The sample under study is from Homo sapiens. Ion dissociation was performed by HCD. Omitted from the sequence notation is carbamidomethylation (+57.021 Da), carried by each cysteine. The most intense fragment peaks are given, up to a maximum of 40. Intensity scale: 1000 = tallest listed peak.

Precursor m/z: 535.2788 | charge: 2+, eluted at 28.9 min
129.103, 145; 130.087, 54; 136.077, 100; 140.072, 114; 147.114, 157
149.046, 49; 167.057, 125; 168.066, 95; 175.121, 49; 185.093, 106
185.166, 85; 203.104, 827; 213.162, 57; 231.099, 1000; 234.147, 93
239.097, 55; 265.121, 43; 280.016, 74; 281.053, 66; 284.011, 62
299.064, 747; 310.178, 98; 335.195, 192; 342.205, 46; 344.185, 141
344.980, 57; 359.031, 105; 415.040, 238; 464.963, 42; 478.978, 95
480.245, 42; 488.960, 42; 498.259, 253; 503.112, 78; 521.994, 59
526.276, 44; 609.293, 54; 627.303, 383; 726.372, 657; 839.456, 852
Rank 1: TEIVEYTSK - very high, 99%
Mods: none; Calculated mass: 1068.5339 Da; Precursor mass error: +8.5 ppm; Neutral mass: 1068.543 Da; Order not fixed by the main ion series: T1-E2
Assignments: 231.10 b2+ | 839.46 y7+ | 203.10 a2+ | 726.37 y6+ | 627.30 y5+ | 498.26 y4+ | 335.20 y3+ | 147.11 y1+ | 129.10 y1-H2O+ | 344.19 b3+ | 136.08 Imm-Y | 234.15 y2+ | 185.17 int(IV-CO) | 213.16 int(IV) | 609.29 y5-H2O+ | 130.09 y1-NH3+ | 342.21 int(EIV) | 526.28 p-H2O++ | 265.12 int(YT) | 480.25 y4-H2O+